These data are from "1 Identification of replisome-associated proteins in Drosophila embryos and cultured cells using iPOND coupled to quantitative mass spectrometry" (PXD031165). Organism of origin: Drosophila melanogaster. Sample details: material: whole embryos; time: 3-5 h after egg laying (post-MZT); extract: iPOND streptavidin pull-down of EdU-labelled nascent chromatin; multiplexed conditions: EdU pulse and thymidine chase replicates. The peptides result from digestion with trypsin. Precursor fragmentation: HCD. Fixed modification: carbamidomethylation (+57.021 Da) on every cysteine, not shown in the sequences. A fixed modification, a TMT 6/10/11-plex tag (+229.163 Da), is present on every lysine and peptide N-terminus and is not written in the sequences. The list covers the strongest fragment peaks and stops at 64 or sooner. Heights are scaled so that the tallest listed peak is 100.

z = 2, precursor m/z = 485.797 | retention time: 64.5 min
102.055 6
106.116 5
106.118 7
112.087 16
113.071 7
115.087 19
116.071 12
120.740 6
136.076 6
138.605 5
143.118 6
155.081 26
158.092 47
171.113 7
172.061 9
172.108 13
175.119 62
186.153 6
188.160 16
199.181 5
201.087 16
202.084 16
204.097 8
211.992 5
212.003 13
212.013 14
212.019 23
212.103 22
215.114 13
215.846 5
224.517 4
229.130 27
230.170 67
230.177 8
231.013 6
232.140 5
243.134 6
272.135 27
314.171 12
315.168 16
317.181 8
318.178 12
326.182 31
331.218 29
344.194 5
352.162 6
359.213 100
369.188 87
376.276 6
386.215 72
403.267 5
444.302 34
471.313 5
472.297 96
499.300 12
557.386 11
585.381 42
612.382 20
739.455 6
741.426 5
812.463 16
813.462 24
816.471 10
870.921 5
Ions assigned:
ion	m/z
y1 +R	175.12
y2 +G	232.14
y4 +PG	386.22
y5 +I	499.30
y6 +L	612.38
b1 +E	359.21
b2 +L	472.30
b3 +I	585.38
b5 +PG	739.46
y1-NH3	158.09
y2-NH3	215.11
y3-NH3	272.14
y4-NH3	369.19
a1	331.22
a2	444.30
a3	557.39
internal PG	155.08
internal PGG	212.10
imm. E	102.06
imm. R-NH3	112.09
intact tag	230.17
Matches:
1. ELIPGGR	0.99
PTMs: only the fixed ones | Molecular formula: C40[13C]4H76N11[15N]O12 | Calculated mass: 969.5810 Da | Matched intensity: 64% | Cleavages seen: 5 of 6 | From protein: E3 ubiquitin-protein ligase hyd (hyd, P51592) | Location: 2702-2708 | Protein's organism: Drosophila melanogaster | Stretches of unproven order: P4-G5